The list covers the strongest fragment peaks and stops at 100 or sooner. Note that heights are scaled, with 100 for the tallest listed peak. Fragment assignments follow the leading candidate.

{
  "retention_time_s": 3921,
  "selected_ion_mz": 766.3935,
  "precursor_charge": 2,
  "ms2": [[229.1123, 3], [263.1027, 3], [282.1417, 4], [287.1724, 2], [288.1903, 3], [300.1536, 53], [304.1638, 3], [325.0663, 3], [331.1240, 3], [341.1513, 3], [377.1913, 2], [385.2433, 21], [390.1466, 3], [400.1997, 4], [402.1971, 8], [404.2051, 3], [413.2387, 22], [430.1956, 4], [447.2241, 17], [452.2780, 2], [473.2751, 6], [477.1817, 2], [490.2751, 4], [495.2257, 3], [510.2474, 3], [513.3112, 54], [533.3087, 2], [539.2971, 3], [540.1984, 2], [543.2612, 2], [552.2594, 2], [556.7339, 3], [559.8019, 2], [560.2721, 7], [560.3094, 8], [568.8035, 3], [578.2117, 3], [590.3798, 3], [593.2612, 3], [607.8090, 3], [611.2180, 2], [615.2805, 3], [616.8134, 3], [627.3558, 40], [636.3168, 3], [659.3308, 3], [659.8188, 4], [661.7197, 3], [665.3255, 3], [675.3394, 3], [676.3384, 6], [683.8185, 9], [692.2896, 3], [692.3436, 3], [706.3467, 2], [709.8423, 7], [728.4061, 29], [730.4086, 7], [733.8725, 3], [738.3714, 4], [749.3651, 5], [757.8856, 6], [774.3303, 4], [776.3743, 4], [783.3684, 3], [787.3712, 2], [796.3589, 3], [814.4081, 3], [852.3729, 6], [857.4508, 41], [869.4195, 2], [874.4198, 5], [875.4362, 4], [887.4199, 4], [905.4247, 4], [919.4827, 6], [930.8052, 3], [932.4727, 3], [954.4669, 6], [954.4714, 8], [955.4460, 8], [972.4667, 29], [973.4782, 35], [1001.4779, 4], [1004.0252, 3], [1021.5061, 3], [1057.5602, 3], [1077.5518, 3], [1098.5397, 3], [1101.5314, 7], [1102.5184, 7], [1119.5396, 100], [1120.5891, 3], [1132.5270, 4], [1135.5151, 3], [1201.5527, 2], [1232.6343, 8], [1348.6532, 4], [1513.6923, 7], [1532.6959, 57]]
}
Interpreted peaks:
513.31: y4
627.36: y5 +N
728.41: y6 +T
857.45: y7 +E
972.47: y8 +D
1119.54: y9 +F
560.27: y9++
1232.63: y10 +I
616.81: y10++
709.84: y12++ +AD
300.15: b3 +IAD
413.24: b4 +I
560.31: b5 +F
675.34: b6 +D
905.42: b8 +ET
954.47: y8-H2O
955.45: y8-NH3
1101.53: y9-H2O
1102.52: y9-NH3
607.81: y10-H2O++
665.33: y11-H2O++
282.14: b3-H2O
887.42: b8-H2O
385.24: a4
757.89: p-NH3++
263.10: FD internal
447.22: ADIF internal
973.48: y8 iso1
Leading candidate: IADIFDETNPQLR
Conf.: 0.99
Also possible: -
Modifications: none
Precursor mass error: +3.0 ppm
Intensity explained: 64%
Cleavages seen: 8 of 12
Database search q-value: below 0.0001
Order not shown by the fragments: A2-D3, P10-R13

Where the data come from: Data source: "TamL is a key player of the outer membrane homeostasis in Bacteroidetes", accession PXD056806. Derived from Flavobacterium johnsoniae. The sample: medium: CYE medium. Digestion: trypsin. Which instrument? timsTOF Pro.